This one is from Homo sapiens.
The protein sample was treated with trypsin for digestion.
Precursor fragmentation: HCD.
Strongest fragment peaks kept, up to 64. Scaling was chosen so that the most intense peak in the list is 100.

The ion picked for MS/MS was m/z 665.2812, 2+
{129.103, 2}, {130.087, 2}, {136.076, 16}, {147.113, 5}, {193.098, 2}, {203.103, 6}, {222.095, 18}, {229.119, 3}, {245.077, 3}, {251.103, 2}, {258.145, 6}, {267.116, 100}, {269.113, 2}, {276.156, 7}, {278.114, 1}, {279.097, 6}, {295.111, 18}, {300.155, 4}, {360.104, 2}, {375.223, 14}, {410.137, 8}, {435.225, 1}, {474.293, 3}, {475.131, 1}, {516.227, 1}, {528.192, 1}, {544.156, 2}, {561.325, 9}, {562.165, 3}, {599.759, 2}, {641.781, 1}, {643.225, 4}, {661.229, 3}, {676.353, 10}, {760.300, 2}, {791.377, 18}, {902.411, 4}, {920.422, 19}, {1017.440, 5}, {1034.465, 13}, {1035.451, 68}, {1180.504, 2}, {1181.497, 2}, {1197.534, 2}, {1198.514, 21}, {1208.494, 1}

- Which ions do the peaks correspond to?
  y(1)-H2O 129.10; y(1)-NH3 130.09; immonium Y 136.08; y(1) 147.11; VE internal 229.12; N[Deamidated]E internal 245.08; YN[Deamidated]-CO internal 251.10; y(2)-H2O 258.15; a(2) 267.12; y(2) 276.16; YN[Deamidated] internal 279.10; b(2) 295.11; N[Deamidated]ED internal 360.10; y(3) 375.22; b(3) 410.14; y(4) 474.29; N[Deamidated]EDD internal 475.13; y(5) 561.33; y(10)++ 599.76; y(6) 676.35; y(7) 791.38; y(8)-H2O 902.41; y(8) 920.42; y(9)-H2O 1017.44; y(9) 1035.45; y(10)-H2O 1180.50; y(10)-H2O isotope 1181.50; y(10) 1198.51

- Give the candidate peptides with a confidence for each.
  {"MYN[Deamidated]EDDSVVEK": 0.99}

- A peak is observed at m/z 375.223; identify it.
  m/z 375.223, ion y(3), the last 3 residues (VEK), charge 1+.

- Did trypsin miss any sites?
  No missed sites.

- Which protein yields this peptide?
  Probable tubulin polyglutamylase TTLL2 (TTLL2, Q9BWV7), residues 464 to 474.